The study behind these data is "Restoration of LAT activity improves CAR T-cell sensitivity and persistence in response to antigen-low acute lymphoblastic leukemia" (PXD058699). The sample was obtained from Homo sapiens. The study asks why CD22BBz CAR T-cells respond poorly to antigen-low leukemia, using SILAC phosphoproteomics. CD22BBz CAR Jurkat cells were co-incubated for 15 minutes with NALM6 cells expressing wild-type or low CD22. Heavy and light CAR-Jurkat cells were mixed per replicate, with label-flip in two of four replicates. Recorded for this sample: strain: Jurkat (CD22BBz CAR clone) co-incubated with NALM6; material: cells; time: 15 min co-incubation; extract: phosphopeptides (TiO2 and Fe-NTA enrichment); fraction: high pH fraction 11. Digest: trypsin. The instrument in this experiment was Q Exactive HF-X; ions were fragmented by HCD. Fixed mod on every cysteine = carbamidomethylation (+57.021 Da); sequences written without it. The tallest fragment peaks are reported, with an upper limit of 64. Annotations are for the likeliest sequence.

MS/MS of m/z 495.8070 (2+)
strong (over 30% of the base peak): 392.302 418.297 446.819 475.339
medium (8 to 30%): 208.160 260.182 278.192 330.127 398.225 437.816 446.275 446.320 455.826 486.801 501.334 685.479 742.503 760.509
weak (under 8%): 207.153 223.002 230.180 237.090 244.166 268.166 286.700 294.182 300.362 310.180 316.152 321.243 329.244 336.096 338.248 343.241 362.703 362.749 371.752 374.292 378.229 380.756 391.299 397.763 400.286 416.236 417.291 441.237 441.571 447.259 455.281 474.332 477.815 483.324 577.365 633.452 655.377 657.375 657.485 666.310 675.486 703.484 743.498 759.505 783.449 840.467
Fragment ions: 208.160 [y2 +GK[+4.0251]], 321.243 [y3 +L], 418.297 [y4 +P], 260.182 [b2 +R[+6.0201]P], 392.302 [b3 +K[+4.0251]], 783.449 [b6 +T[+79.9663]PL], 840.467 [b7 +G], 400.286 [y4-H2O], 501.334 [y5-H3PO4], 633.452 [y6-H3PO4], 374.292 [b3-H2O], 475.339 [b4-H3PO4], 286.700 [b5-H3PO4(2+)], 685.479 [b6-H3PO4], 343.241 [b6-H3PO4(2+)], 742.503 [b7-H3PO4], 371.752 [b7-H3PO4(2+)], 446.819 [precursor-H3PO4(2+)], 486.801 [precursor-H2O(2+)], 230.180 [internal PK[+4.0251]], 268.166 [internal PLG]
Interpretation: R[+6.0201]PK[+4.0251]T[+79.9663]PLGK[+4.0251] (secure)
Bonds covered: 6 of 7
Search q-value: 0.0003
Protein: Proliferation marker protein Ki-67 (MKI67, P46013)
Residues: 2120-2127
Measured neutral mass: 989.599 Da
Order taken from the database: R1-P2